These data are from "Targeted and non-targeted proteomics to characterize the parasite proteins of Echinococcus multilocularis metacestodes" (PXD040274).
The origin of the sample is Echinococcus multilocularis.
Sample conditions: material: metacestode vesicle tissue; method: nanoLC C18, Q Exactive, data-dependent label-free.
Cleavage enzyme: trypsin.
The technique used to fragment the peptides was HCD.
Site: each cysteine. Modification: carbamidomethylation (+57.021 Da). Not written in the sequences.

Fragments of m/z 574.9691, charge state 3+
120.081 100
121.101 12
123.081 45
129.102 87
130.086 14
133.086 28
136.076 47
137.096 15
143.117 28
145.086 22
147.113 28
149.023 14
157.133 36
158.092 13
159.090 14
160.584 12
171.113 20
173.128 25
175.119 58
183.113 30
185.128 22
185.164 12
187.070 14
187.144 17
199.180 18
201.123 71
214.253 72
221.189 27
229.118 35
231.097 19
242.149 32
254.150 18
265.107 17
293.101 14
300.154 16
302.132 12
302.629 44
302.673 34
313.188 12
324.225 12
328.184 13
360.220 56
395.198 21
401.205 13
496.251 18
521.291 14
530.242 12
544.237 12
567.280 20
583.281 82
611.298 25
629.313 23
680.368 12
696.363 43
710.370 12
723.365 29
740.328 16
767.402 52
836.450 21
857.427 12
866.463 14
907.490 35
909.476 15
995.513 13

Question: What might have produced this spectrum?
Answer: EVVTEAVEVAISTGYR [high, 99%]

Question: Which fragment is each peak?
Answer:
136.076,imm(Y)
158.092,y1-NH3
175.119,y1
201.123,a2
229.118,b2
300.154,int(EAV)
302.132,int(TEA)
328.184,b3
395.198,y3
401.205,int(VTEA)
496.251,y4
583.281,y5
611.298,b6-H2O
629.313,b6
696.363,y6
710.370,b7-H2O
767.402,y7
857.427,b8
866.463,y8
995.513,y9

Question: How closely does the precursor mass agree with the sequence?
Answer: By calculation the m/z is 574.9685, which means an error of +1.1 ppm.

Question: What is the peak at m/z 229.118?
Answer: The ion b2 accounts for m/z 229.118: the first 2 residues (EV), charge 1+.